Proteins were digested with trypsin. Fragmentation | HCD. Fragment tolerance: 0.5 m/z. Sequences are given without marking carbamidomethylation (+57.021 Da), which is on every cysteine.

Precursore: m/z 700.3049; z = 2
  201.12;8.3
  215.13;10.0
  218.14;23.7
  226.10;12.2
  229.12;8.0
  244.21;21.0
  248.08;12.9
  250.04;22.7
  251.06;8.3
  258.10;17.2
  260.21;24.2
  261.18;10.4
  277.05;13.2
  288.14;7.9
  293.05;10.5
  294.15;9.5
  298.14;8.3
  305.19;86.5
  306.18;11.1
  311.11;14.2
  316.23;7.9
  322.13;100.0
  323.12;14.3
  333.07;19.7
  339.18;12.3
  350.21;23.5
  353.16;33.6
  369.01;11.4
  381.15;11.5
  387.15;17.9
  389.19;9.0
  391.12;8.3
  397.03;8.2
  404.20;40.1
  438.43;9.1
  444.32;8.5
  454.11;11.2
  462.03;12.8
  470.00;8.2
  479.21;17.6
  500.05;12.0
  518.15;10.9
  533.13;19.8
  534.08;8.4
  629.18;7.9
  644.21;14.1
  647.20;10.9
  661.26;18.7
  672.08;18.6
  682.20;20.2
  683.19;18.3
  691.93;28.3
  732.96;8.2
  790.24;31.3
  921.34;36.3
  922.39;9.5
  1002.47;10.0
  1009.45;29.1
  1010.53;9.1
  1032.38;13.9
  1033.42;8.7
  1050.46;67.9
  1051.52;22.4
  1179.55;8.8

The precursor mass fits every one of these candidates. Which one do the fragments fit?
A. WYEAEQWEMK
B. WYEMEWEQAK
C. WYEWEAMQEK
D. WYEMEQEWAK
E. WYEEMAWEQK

D
Matches (b and y ions) = 4 for A, 7 for B, 5 for C, 9 for D and 7 for E.

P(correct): 99%
Peak identities:
201.12 → y2-NH3
218.14 → y2
322.13 → a2
350.21 → b2
404.20 → y3
479.21 → b3
533.13 → y4
534.08 → y4 13C
661.26 → y5
790.24 → y6
921.34 → y7
922.39 → y7 13C
1032.38 → y8-H2O
1033.42 → y8-H2O 13C
1050.46 → y8
1051.52 → y8 13C